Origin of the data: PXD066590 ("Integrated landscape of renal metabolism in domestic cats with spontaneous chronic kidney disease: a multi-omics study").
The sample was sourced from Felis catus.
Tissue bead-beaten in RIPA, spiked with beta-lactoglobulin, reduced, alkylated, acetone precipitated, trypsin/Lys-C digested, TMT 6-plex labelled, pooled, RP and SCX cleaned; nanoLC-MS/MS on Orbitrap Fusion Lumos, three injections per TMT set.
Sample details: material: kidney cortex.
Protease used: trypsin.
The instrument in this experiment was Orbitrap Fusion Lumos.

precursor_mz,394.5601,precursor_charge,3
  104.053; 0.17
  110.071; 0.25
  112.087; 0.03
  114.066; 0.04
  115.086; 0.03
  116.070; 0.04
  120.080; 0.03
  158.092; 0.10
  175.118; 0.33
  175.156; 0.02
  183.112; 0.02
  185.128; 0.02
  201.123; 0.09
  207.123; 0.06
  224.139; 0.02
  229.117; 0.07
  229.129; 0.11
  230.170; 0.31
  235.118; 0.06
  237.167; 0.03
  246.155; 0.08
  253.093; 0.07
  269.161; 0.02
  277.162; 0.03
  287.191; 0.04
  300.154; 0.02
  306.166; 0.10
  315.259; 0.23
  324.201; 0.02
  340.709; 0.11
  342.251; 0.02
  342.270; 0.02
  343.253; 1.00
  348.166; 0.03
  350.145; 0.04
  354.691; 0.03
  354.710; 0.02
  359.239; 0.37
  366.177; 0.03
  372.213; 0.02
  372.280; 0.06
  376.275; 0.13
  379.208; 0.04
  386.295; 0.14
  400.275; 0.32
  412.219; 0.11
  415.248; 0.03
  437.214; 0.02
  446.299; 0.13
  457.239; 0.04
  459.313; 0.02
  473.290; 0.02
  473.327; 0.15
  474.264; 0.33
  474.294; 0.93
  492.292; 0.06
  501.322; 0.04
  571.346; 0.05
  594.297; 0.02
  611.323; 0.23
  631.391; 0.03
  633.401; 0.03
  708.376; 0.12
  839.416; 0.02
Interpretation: (tmt)-LMPHDLAR, very strong
Modifications: a TMT 6/10/11-plex tag on the N-terminus | Precursor error: -0.4 ppm | Matched intensity: 78% | Bond coverage: 7 of 7 | Protein's organism: Felis catus | Precursor neutral mass: 1180.658 Da | Order not fixed by the main ion series: none
What each peak is:
  104.053 imm M
  110.071 imm H
  112.087 imm R-NH3
  158.092 y1-NH3
  175.118 y1
  185.128 internal LA
  201.123 internal DL-CO
  207.123 internal PH-CO
  229.117 internal DL
  229.129 y2-NH3
  230.170 whole tag
  235.118 internal PH
  246.155 y2
  253.093 internal HD
  300.154 internal DLA
  306.166 y5++
  315.259 a1
  343.253 b1
  350.145 internal PHD
  354.691 y6++
  354.710 b4++
  359.239 y3
  366.177 internal HDL
  412.219 b5++
  437.214 internal HDLA
  446.299 a2
  457.239 y4-NH3
  474.264 y4
  474.294 b2
  571.346 b3
  594.297 y5-NH3
  611.323 y5
  708.376 y6
  839.416 y7